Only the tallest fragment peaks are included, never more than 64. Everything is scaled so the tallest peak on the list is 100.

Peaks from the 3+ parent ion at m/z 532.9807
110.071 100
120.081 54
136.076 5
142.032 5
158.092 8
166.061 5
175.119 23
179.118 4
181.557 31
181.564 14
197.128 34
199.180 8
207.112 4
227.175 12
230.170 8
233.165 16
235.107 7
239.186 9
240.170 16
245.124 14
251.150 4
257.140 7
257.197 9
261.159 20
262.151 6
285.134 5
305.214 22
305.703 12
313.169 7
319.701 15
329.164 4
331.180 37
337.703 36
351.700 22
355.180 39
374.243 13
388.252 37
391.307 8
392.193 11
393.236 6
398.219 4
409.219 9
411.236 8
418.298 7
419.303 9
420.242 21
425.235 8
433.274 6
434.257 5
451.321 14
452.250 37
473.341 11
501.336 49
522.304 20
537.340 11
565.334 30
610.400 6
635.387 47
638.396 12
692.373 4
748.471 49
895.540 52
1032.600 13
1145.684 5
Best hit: [TMTpro]-M[Oxidation]IHFILLFSR
Conf.: 0.99
PTMs: a TMTpro tag on the N-terminus and oxidation on M1
Calculated monoisotopic mass: 1595.9182 Da
Explained intensity: 62%
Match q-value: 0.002
Peak labels:
110.071  imm. H
120.081  imm. F
158.092  y1-NH3
175.119  y1
199.180  internal IL-CO
207.112  internal FS-CO
227.175  internal IL
233.165  internal FI-CO
235.107  internal FS
245.124  y2-NH3
251.150  internal IH
257.140  internal HF-CO
261.159  internal FI
262.151  y2
285.134  internal HF
305.214  intact tag
351.700  b3++
374.243  internal FIL
392.193  y3-NH3
398.219  internal IHF
409.219  y3
425.235  b4++
452.250  b1
501.336  b2-CH4SO
522.304  y4
537.340  a2
565.334  b2
635.387  y5
638.396  b3-CH4SO
748.471  y6
895.540  y7
1032.600  y8
1145.684  y9

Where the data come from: The origin of the sample is Homo sapiens. HEK293T lysate (10–20 µg) treated with compounds (50 µM, 1 h), DBIA probe labelling, SP3 one-pot digestion (Lys-C/trypsin), TMT 18-plex labelling, streptavidin enrichment of probe-labelled cysteine peptides, fractionation, Orbitrap Eclipse LC-MS/MS. Experimental condition: strain: HEK293T; material: cell lysate; extract: DBIA-labelled cysteine peptides, streptavidin enrichment. Digestion of the proteins employed trypsin. Run on Orbitrap Eclipse, fragmented with HCD.